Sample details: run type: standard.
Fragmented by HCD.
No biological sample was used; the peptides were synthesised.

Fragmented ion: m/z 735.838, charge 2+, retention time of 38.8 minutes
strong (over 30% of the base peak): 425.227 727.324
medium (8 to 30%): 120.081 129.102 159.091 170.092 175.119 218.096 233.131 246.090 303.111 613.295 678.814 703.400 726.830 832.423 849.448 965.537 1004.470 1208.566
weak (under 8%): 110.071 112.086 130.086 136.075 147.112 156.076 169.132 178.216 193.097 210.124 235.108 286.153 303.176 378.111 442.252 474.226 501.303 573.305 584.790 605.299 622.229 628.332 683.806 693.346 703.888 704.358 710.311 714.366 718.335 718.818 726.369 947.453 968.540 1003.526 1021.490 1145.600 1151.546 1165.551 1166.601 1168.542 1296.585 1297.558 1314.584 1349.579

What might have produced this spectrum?
NMGFGDGFWRQR
Probability: 0.99

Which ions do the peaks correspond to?
175.12 [y(1)], 303.18 [y(2)], 849.45 [y(6)], 425.23 [y(6) 2+], 1021.49 [y(8)], 584.79 [y(9) 2+], 613.30 [y(10) 2+], 678.81 [y(11) 2+], 246.09 [b(2)], 303.11 [b(3)], 622.23 [b(6)], 286.15 [y(2)-NH3], 442.25 [y(3)-NH3], 628.33 [y(4)-NH3], 832.42 [y(6)-NH3], 947.45 [y(7)-NH3], 474.23 [y(7)-NH3 2+], 1004.47 [y(8)-NH3], 1151.55 [y(9)-NH3], 1208.57 [y(10)-NH3], 218.10 [a(2)], 726.83 [prec-H2O 2+], 727.32 [prec-NH3 2+], 112.09 [imm R-NH3], 120.08 [imm F], 159.09 [imm W]

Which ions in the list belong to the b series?
b2, b3 and b6.

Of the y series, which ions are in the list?
y1, y2, y6, y8, y9, y10 and y11.